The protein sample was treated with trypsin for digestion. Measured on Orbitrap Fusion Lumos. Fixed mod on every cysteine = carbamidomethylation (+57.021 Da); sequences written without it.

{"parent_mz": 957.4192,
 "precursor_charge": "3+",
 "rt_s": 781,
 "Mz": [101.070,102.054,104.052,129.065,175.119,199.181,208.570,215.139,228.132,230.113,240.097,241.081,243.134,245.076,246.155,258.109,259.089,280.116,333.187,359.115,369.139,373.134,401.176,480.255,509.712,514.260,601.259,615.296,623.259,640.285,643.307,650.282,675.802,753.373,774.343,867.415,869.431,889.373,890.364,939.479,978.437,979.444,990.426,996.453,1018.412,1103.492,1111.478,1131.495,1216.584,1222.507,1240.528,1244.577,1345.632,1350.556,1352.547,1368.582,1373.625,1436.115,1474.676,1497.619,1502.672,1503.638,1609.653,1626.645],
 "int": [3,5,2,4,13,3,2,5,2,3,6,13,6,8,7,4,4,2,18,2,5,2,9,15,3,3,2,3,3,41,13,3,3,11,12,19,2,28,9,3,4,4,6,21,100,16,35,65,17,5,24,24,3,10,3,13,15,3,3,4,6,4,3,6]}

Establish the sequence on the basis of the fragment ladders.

Precursor: m/z 957.4192; charge: 3+; neutral mass: 2869.236 Da.

Series: y; read from: C-terminus; start: water plus a proton (19.018):
y1 175.119: +156.101 = R
y2 246.155: +71.036 = A
y3 333.187: +87.032 = S
y4 480.255: +147.068 = F
y5 640.285: +160.030 = C(+57.02)
y6 753.373: +113.088 = L/I
y7 867.415: +114.042 = N
y8 996.453: +129.038 = E
y9 1111.478: +115.025 = D
y10 1240.528: +129.050 = E
y11 1368.582: +128.054 = Q
y12 1497.619: +129.037 = E
y13 1626.645: +129.026 = E
From: last y ion; to: whole peptide (MH+); difference: 1243.60 = an unresolved gap

b series read N-terminus first; origin at a proton (1.007):
b(n) 401.176: +400.169 = an unresolved gap
b(n) 514.260: +113.084 = L/I
b(n) 643.307: +129.047 = E
b(n) 774.343: +131.036 = M
b(n) 889.373: +115.030 = D
b(n) 1018.412: +129.039 = E
b(n) 1131.495: +113.083 = L/I
b(n) 1244.577: +113.082 = L/I
b(n) 1373.625: +129.048 = E
b(n) 1502.672: +129.047 = E

These steps get as far as <gap 400.169>LEMDELLEEQEDENLCFSAR, leaving the gaps open. L = Leu or Ile.

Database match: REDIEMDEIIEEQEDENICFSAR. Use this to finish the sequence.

400.169: RED, 400.171 by calculation
Calculated mass 2869.238 Da; observed 2869.236 Da.

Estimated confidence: 0.99
Matched peaks:
  1018.412 b8
  1131.495 b9
  640.285 y5
  1111.478 y9
  889.373 b7
  1244.577 b10
  1240.528 y10
  996.453 y8
  867.415 y7
  333.187 y3
  1216.584 a10
  1373.625 b11
  480.255 y4
  643.307 b5
  1368.582 y11
  175.119 y1
  774.343 b6
  753.373 y6
  1350.556 y11-H2O
  401.176 b3
  245.076 internal ED
  246.155 y2
  1502.672 b12
  240.097 internal EQ-H2O
  243.134 internal IE
  1626.645 y13
  102.054 imm(E)
  215.139 internal IE-CO
  1222.507 y10-H2O
  1497.619 y12
  979.444 y8-H2O iso1
  258.109 internal EQ
  978.437 y8-H2O
  514.260 b4
  509.712 b8^2
  1474.676 a12
  1609.653 y13-NH3
  101.070 imm(Q)
  623.259 y5-NH3
  230.113 internal EQ-CO
  1345.632 a11
  228.132 internal NI
  373.134 internal QED
  104.052 imm(M)